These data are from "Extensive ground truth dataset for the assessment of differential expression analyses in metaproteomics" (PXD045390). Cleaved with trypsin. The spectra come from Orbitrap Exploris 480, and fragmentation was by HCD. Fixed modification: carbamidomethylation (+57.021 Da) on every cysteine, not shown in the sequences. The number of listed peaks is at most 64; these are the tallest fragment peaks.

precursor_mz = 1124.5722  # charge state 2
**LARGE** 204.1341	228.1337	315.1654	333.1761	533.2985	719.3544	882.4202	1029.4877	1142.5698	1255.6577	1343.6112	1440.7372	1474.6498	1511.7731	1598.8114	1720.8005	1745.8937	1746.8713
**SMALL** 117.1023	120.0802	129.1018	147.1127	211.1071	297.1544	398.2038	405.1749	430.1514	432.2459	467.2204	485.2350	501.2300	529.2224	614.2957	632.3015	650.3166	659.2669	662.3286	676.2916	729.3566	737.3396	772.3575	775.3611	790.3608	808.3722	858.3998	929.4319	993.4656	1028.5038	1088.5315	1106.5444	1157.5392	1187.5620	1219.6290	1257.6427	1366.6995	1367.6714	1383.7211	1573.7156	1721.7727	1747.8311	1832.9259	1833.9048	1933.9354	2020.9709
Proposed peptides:
- VQSTSFSAGQLLFYGETVEGK [45%]
- VQSTSFSAGQILFYGETVEGK [45%]
Mass alone cannot separate the I and L versions.
Fragment ions for the leading candidate:
ion	m/z
imm. F	120.08
y1-H2O+	129.10
y1+	147.11
y2+	204.13
b2-NH3+	211.11
b2+	228.13
b3-H2O+	297.15
b3+	315.17
y3+	333.18
b4-H2O+	398.20
y4+	432.25
b5-H2O+	485.24
y5+	533.30
b6-H2O+	632.30
b6+	650.32
y6+	662.33
y7+	719.35
b7+	737.34
b8-H2O+	790.36
b8+	808.37
y8+	882.42
b10+	993.47
y9+	1029.49
b11-H2O+	1088.53
b11+	1106.54
y10+	1142.57
b12+	1219.63
y11+	1255.66
b13+	1366.70
y12+	1383.72
y13+	1440.74
y14+	1511.77
y15+	1598.81
y16+	1745.89
y17+	1832.93
y18+	1933.94
y19+	2020.97